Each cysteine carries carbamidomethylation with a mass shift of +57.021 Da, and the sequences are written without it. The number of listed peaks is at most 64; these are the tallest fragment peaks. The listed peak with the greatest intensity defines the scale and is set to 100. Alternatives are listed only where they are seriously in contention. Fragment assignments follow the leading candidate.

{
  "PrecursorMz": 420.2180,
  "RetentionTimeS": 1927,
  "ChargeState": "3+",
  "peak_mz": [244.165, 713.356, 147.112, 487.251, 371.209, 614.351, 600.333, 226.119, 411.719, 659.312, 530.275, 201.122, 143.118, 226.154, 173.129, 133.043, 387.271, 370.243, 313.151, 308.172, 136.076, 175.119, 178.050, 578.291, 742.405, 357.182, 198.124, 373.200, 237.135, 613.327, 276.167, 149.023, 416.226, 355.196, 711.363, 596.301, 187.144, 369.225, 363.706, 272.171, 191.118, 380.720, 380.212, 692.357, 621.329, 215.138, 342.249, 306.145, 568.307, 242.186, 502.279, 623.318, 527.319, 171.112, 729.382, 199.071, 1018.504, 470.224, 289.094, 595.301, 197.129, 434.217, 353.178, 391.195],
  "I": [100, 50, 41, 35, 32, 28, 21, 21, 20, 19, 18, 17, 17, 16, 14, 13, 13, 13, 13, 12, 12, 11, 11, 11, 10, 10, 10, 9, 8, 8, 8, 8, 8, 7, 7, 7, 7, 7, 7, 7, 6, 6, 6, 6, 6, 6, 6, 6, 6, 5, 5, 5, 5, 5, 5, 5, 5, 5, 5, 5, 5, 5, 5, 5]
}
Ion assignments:
147.112,y1 +K
244.165,y2 +P
487.251,y4 +NE
600.333,y5 +L
729.382,y6 +E
242.186,b2 +KI
370.243,b4 +GA
530.275,b5 +C
659.312,b6 +E
226.154,y2-H2O
355.196,y3-H2O
470.224,y4-NH3
711.363,y6-H2O
342.249,a4
502.279,a5
289.094,internal GAC
133.043,Imm-C(cam)
Top hit: KIGACELNEPK
Chance of being right: 99%
Mass error: -5.2 ppm
Bonds covered: 7 of 10
Protein: ATP-dependent RNA helicase DHX29 (DHX29, A0A061IH80)
Order taken from the database: K1-I2, G3-A4, N8-E9

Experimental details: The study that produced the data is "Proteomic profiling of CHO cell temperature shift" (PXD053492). The sample was obtained from Cricetulus griseus. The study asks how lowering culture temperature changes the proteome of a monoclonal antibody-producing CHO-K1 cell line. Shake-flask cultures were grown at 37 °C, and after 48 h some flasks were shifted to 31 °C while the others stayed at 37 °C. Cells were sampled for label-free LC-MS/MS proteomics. Conditions of this sample: strain: CHO-K1 (monoclonal antibody producing); material: cells; medium: SFM-II; treatment: 37 °C (no shift). Proteins were digested with trypsin. Acquisition details: instrument Orbitrap Eclipse, fragmentation HCD.